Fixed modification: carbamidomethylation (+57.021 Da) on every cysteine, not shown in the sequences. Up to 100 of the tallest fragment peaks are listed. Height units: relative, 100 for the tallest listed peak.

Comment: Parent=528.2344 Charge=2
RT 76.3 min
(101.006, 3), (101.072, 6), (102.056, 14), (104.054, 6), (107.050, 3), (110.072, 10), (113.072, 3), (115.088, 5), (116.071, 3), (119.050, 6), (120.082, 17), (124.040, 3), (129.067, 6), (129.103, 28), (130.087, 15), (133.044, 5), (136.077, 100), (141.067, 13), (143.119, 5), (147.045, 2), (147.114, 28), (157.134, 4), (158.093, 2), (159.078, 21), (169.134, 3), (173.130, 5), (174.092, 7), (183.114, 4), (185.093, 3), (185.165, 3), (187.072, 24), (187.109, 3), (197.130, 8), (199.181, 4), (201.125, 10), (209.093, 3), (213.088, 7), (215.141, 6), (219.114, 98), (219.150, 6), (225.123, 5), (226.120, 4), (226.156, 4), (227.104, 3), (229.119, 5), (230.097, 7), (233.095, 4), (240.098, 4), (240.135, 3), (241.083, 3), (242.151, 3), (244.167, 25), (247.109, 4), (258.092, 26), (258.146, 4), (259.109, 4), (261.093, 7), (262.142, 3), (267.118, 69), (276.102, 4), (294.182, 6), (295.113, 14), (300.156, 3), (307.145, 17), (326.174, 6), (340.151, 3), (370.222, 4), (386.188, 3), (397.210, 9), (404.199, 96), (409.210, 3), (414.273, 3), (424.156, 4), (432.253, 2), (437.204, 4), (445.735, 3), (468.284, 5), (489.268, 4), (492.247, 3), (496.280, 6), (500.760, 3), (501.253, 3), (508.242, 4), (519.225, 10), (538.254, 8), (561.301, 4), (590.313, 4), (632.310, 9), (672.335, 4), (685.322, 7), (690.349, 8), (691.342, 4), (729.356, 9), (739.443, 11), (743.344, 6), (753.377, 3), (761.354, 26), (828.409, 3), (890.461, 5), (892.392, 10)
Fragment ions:
imm E	102.056
imm M	104.054
y1-H2O	129.103
y1-NH3	130.087
imm C(cam)	133.044
imm Y	136.077
y1	147.114
a2	267.118
b2	295.113
y2	307.145
LDP internal	326.174
y3-H2O	386.188
y3	404.199
b3	424.156
y4	519.225
y5	632.310
y6-H2O	743.344
y6	761.354
y7	892.392
Match: YMELDPCK, probability 99%
Mods: only the fixed ones
Elemental formula: C45H70N10O15S2
Monoisotopic mass: 1054.4464 Da
Precursor mass error: +7.5 ppm
Intensity explained: 45%
Organism: Homo sapiens
Observed mass: 1054.454 Da
Order not fixed by the main ion series: none

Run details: Species sampled: Homo sapiens. Sample conditions: material: colorectal tissue, microdissected cells (FFPE); clinical group: adenoma. Peptides were generated by digestion with trypsin. These are HCD spectra.